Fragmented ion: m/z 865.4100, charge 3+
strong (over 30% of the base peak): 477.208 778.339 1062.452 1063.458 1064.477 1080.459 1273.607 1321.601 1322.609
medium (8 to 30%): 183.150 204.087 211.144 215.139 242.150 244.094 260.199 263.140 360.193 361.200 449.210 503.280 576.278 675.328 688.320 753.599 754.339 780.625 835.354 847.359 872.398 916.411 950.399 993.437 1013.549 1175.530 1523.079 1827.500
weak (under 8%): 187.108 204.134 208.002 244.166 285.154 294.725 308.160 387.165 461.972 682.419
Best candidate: [-17.0265]-QDLHVSDSQSLQPLLDC[+57.0215]GDNEIK
Confidence: 0.99
Modified residues: cyclisation to pyroglutamate on the N-terminus and carbamidomethylation on C17
Chemical formula: C108H172N30O42S
Bond coverage: 12 of 22
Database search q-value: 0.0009
Protein: Pancreatic secretory granule membrane major glycoprotein GP2 (Gp2, Q9D733)
Position in protein: 207-229
Organism: Mus musculus
Residues whose order the peaks leave open: Q1-H4, S6-D7, S8-Q9, L11-Q12, P13-L14, G18-D19, N20-E21, I22-K23
Fragment assignments: 1273.607 [y11], 1063.458 [y9], 1062.452 [b10-H2O], 1322.609 [b12 13C], 477.208 [b4], 1321.601 [b12], 1080.459 [b10], 778.339 [b7], 576.278 [b5], 183.150 [int. PL-CO], 950.399 [y8], 993.437 [b9], 1175.530 [b11-H2O], 211.144 [int. PL], 503.280 [y4], 675.328 [y6], 242.150 [int. LQ], 835.354 [y7], 244.094 [int. NE], 847.359 [b8-H2O], 260.199 [y2], 187.108 [int. VS]

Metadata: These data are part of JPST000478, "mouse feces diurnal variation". The sample was taken from Mus musculus. The sample: material: feces. Proteins were subjected to digestion with trypsin. Instrument for these spectra: Q Exactive.